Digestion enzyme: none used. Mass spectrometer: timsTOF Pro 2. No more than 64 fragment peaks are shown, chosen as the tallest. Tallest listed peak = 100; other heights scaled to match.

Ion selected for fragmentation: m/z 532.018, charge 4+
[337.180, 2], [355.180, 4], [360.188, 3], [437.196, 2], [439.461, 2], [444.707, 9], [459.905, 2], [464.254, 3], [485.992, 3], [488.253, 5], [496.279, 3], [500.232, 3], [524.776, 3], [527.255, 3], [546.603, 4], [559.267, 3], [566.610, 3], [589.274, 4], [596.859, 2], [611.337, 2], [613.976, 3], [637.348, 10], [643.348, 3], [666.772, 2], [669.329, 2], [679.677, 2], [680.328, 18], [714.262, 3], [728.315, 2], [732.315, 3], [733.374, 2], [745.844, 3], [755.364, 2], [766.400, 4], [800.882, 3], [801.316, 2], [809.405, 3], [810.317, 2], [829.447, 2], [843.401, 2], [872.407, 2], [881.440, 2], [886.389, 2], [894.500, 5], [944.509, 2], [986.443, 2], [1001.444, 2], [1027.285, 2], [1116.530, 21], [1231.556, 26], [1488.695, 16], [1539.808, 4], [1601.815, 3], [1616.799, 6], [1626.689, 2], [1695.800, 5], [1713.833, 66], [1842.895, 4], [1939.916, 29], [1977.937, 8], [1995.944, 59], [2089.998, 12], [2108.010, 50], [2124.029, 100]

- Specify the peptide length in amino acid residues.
  It contains 18 residues.

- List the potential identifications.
  KGPEPKEKDLDREDQGQR
ID confidence: high, 99%

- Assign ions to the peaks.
  b9(3+)	337.180
y3	360.188
y7(2+)	444.707
y4	488.253
b14(3+)	546.603
b15(3+)	589.274
b6	637.348
y11(2+)	680.328
y6	732.315
b7	766.400
b8	894.500
y8-NH3	986.443
y9	1116.530
y10	1231.556
y12	1488.695
y13	1616.799
y14-H2O	1695.800
y14	1713.833
y15	1842.895
y16	1939.916

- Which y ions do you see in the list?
  y3, y4, y6, y7, y9, y10, y11, y12, y13, y14, y15 and y16.

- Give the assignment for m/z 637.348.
  The peak at m/z 637.348 comes from b6, that is, the first 6 residues (KGPEPK), charge 1+.

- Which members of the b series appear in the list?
  b6, b7, b8, b9, b14 and b15.